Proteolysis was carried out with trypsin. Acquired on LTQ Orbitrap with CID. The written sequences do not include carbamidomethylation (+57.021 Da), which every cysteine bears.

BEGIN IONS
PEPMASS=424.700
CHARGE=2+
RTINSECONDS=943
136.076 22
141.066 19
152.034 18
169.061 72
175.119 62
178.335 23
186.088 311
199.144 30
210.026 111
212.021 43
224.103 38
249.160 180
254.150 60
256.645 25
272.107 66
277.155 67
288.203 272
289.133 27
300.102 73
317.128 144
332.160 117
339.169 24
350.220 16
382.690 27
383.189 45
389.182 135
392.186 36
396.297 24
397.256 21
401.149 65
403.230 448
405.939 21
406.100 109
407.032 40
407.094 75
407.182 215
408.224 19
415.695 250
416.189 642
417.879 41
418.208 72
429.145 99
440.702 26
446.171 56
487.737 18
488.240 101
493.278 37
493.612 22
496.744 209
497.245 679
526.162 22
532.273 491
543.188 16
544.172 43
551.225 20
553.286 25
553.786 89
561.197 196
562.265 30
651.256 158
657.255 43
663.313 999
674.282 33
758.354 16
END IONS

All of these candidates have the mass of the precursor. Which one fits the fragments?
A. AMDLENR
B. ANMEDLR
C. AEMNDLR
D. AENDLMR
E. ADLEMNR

Chosen: B (ANMEDLR). The number of matched b and y ions is 4 for A, 12 for B, 7 for C, 3 for D and 3 for E.

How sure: 99%
Interpreted peaks:
* 663.313 = y5
* 416.189 = prec-NH3++
* 532.273 = y4
* 403.230 = y3
* 186.088 = b2
* 288.203 = y2
* 415.695 = prec-H2O++
* 561.197 = b5
* 317.128 = b3
* 389.182 = y6++
* 332.160 = y5++
* 429.145 = b4-NH3
* 300.102 = b3-NH3
* 169.061 = b2-NH3
* 175.119 = y1
* 446.171 = b4
* 544.172 = b5-NH3
* 657.255 = b6-NH3
* 674.282 = b6
* 289.133 = a3
* 543.188 = b5-H2O